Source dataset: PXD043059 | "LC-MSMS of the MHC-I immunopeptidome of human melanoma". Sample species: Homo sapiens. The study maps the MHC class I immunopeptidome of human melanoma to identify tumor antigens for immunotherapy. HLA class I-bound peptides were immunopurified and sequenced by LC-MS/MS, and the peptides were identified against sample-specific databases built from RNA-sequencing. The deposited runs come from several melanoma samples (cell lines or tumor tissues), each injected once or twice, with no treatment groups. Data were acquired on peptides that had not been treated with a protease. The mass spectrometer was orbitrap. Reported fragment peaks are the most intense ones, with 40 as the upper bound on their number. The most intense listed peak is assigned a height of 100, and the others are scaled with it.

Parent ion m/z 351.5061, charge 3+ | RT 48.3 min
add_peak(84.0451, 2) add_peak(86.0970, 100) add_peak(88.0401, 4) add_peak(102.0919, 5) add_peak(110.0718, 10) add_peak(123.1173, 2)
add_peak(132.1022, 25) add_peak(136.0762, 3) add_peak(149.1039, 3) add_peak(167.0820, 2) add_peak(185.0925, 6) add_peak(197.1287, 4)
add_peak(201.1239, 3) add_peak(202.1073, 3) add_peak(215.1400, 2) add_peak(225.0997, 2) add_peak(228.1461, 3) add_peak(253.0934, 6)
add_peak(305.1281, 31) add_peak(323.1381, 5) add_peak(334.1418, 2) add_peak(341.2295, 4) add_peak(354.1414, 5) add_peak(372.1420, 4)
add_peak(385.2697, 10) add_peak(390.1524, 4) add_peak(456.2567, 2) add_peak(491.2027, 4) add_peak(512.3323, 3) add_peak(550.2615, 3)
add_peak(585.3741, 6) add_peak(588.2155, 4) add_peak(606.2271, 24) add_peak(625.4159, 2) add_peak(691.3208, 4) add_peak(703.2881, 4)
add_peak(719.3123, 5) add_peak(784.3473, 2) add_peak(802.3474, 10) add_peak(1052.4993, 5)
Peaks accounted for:
mz,ion
132.1022,y1 +L
253.0934,b2 +DH
390.1524,b3 +H
491.2027,b4 +T
606.2271,b5 +D
719.3123,b6 +L
215.1400,y2-H2O
372.1420,b3-H2O
588.2155,b5-H2O
802.3474,b7-H2O
88.0401,a1
225.0997,a2
691.3208,a6
1052.4993,prec
354.1414,internal HTD
86.0970,imm. L/I
110.0718,imm. H
Sequences that fit:
1) DHHTDLTTL (99%)
PTMs: none
Chemical formula: C44H69N13O17
Calculated mass: 1051.4934 Da
Precursor error: +2.9 ppm
Matched intensity: 66%
Backbone bonds with an ion: 6 of 8
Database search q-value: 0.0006
Protein match: Homeobox protein Hox-D4 (HOXD4, P09016)
Residues whose order the peaks leave open: D1-H2